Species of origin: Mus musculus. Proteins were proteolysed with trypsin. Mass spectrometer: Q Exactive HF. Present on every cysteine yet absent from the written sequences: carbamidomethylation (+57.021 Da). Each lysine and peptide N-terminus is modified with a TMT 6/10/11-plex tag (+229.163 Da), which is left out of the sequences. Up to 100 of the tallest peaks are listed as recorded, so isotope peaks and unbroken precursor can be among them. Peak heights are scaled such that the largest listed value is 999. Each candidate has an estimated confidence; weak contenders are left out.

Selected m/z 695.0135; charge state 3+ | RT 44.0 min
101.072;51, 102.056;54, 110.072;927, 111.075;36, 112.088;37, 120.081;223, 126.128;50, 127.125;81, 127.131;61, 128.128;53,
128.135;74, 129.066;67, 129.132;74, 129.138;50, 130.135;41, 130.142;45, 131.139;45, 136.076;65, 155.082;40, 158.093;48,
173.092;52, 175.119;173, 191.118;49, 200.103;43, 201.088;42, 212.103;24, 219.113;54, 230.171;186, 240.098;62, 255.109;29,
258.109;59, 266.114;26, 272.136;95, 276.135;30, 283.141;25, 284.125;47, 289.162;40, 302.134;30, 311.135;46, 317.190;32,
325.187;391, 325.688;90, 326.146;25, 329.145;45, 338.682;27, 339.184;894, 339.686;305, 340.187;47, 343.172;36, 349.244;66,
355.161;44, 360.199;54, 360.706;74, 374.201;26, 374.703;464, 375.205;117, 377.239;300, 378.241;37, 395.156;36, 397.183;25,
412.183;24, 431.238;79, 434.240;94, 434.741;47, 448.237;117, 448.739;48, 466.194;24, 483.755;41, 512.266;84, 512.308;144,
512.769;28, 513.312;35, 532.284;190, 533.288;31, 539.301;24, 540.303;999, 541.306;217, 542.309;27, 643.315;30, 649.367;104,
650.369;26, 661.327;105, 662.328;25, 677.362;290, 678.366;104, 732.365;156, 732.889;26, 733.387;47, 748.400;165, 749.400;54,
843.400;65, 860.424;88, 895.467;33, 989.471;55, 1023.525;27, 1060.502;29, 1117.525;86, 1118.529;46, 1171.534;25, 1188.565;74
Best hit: FYHAFAGAEQAETAANR, 99%
Chemical formula: C90[13C]4H136N25[15N]O28; Theoretical neutral mass: 2082.0122 Da; Precursor mass error: +3.1 ppm; Matched intensity: 89%; Cleavages seen: 16 of 16; Precursor neutral mass: 2082.019 Da; Cleavage: one end was not made by the enzyme; Order taken from the database: none
What each peak is: imm. Q = 101.07, imm. E = 102.06, imm. H = 110.07, imm. H 13C = 111.08, imm. R-NH3 = 112.09, imm. F = 120.08, tag reporter = 126.13, tag reporter = 127.13, tag reporter = 127.13, tag reporter = 128.13, tag reporter = 128.14, int AG = 129.07, tag reporter = 129.13, tag reporter = 129.14, tag reporter = 130.14, tag reporter = 130.14, tag reporter = 131.14, imm. Y = 136.08, int TA-H2O = 155.08, y1-NH3 = 158.09, int TA = 173.09, y1 = 175.12, int AF-CO = 191.12, int QA = 200.10, int AE = 201.09, int AF = 219.11, tag ion = 230.17, int EQ-H2O = 240.10, int EQ = 258.11, y2-NH3 = 272.14, int FAG = 276.14, int AET-H2O = 284.13, y2 = 289.16, int AET = 302.13, int AEQ-H2O = 311.14, int AEQ = 329.15, b3^2 = 339.18, b3^2 13C = 339.69, b3^2 13C2 = 340.19, y3-NH3 = 343.17, a1 = 349.24, y3 = 360.20, b4^2 = 374.70, b4^2 13C = 375.21, b1 = 377.24, b1 13C = 378.24, y4 = 431.24, b5^2 = 448.24, b5^2 13C = 448.74, b6^2 = 483.76, b7^2 = 512.27, a2 = 512.31, b7^2 13C = 512.77, a2 13C = 513.31, y5 = 532.28, y5 13C = 533.29, b2 = 540.30, b2 13C = 541.31, b2 13C2 = 542.31, y6-H2O = 643.32, a3 = 649.37, a3 13C = 650.37, y6 = 661.33, y6 13C = 662.33, b3 = 677.36, b3 13C = 678.37, y7 = 732.37, b4 = 748.40, b4 13C = 749.40, y8-NH3 = 843.40, y8 = 860.42, b5 = 895.47, y9 = 989.47, b7 = 1023.53, y10 = 1060.50, y11 = 1117.53, y11 13C = 1118.53, y12-NH3 = 1171.53, y12 = 1188.57